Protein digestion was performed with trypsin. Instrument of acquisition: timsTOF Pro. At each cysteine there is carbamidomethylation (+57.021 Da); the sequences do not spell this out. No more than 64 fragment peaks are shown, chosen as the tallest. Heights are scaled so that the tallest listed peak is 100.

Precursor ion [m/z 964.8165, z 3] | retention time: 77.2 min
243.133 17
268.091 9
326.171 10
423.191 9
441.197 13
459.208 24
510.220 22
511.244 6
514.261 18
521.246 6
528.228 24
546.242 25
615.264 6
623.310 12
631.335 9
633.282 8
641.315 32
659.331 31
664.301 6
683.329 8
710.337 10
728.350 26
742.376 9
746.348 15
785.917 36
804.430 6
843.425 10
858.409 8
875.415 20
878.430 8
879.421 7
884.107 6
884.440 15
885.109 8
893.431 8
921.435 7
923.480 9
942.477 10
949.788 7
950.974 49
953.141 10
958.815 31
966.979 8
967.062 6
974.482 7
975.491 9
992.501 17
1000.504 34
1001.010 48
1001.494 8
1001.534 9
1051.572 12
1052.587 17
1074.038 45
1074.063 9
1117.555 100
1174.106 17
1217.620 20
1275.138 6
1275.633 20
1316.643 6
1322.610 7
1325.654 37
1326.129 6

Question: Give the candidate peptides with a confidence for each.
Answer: EITDSLSFVSQDPHGLDPVLLDHETK
Match probability: 99%
Other contenders: none

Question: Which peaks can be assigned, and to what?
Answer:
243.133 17 b2
268.091 9 ?
326.171 10 b3-H2O
423.191 9 ?
441.197 13 b4-H2O
459.208 24 b4
510.220 22 ?
511.244 6 ?
514.261 18 y4
521.246 6 ?
528.228 24 b5-H2O
546.242 25 b5
615.264 6 ?
623.310 12 ?
631.335 9 y11-H2O^2
633.282 8 ?
641.315 32 b6-H2O
659.331 31 b6
664.301 6 ?
683.329 8 ?
710.337 10 ?
728.350 26 b7-H2O
742.376 9 y6
746.348 15 b7
785.917 36 y14^2
804.430 6 ?
843.425 10 y15^2
858.409 8 ?
875.415 20 b8-H2O
878.430 8 ?
879.421 7 ?
884.107 6 y24^3
884.440 15 y24^3 isotope
885.109 8 ?
893.431 8 b8
921.435 7 b17^2
923.480 9 ?
942.477 10 y17-NH3^2
949.788 7 ?
950.974 49 y17^2
953.141 10 ?
958.815 31 prec-H2O^3
966.979 8 ?
967.062 6 ?
974.482 7 b9-H2O
975.491 9 ?
992.501 17 b9
1000.504 34 y18^2
1001.010 48 y18^2 isotope
1001.494 8 ?
1001.534 9 ?
1051.572 12 y9
1052.587 17 ?
1074.038 45 y19^2
1074.063 9 ?
1117.555 100 y20^2
1174.106 17 y21^2
1217.620 20 y22^2
1275.138 6 y23^2
1275.633 20 ?
1316.643 6 y24-H2O^2
1322.610 7 b12
1325.654 37 y24^2
1326.129 6 ?